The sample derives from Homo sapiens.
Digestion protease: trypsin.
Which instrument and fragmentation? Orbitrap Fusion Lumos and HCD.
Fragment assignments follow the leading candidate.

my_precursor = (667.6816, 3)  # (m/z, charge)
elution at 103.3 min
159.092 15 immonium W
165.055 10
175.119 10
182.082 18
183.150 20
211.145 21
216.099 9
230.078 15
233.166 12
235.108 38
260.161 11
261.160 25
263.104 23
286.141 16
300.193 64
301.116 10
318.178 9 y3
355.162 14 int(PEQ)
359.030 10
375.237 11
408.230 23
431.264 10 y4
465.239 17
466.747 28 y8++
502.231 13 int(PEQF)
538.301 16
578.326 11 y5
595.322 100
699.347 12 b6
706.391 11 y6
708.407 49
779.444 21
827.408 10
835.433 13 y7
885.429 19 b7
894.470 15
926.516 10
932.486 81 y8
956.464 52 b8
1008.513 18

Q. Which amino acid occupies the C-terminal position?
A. That is lysine (K).

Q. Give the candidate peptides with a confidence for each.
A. LVHDSFWALPEQFLGNK, 99%

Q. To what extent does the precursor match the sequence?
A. The calculated value is m/z 667.6791, and the resulting error is +3.7 ppm.

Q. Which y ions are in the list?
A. y3, y4, y5, y6, y7 and y8.